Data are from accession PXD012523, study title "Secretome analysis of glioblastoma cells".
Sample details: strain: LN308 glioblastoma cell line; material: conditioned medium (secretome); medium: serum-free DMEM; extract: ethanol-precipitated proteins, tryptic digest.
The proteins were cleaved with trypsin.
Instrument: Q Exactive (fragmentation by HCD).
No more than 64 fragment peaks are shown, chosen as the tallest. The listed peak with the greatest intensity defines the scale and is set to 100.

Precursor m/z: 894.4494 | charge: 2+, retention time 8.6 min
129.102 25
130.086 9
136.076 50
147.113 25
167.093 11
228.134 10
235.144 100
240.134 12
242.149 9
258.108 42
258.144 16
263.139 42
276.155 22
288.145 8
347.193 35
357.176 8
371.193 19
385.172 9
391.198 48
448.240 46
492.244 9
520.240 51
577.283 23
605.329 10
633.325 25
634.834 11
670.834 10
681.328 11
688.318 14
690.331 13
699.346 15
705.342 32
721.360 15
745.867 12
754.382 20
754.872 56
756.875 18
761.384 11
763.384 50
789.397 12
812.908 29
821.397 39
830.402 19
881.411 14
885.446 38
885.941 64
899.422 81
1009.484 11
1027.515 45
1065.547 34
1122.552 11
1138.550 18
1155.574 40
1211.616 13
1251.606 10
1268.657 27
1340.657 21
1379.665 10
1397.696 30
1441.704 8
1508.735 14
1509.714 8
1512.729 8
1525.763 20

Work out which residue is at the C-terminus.
K, that is, lysine.

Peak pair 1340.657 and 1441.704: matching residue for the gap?
The gap comes to 101.047. The residue that fits is threonine (T), residue mass 101.048.

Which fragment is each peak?
y1 +K = 147.113; y2 +E = 276.155; y3 +A = 347.193; y4 +T = 448.240; y5 +E = 577.283; y6 +Q = 705.342; y7 +H[Carbamidomethyl] = 899.422; y8 +K = 1027.515; y9 +Q = 1155.574; y10 +L = 1268.657; y10^2 = 634.834; y11 +E = 1397.696; y12 +Q = 1525.763; y12^2 = 763.384; b2 +YV = 263.139; b3 +Q = 391.198; b4 +E = 520.240; b5 +L = 633.325; b6 +Q = 761.384; b9 +KH[Carbamidomethyl]Q = 1211.616; b10 +E = 1340.657; b10^2 = 670.834; b11 +T = 1441.704; b11^2 = 721.360; b12 +A = 1512.729; b12^2 = 756.875; b13^2 +E = 821.397; y1-18 = 129.102; y1-17 = 130.086; y2-18 = 258.144; y6-17 = 688.318; y7-18 = 881.411; y9-17 = 1138.550; y12-17 = 1508.735; y12-18^2 = 754.382; y12-17^2 = 754.872; b8-18 = 1065.547; a2 = 235.144; a4 = 492.244; a5 = 605.329; parent-18^2 = 885.446; parent-17^2 = 885.941; int VQ = 228.134; int LQ = 242.149; int QE = 258.108; int VQE = 357.176; int QEL = 371.193; imm. Y = 136.076

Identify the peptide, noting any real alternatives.
YVQELQKH[Carbamidomethyl]QETAEK - 90%

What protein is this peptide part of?
Follistatin-related protein 1 (FSTL1, Q12841), residues 286 to 299.

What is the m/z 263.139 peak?
Assignment for m/z 263.139: b2, i.e. the first 2 residues (YV), charge 1+.

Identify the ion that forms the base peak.
m/z 235.144 represents a2, namely the first 2 residues (YV), charge 1+, minus CO.

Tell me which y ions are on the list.
y1, y2, y3, y4, y5, y6, y7, y8, y9, y10, y11 and y12.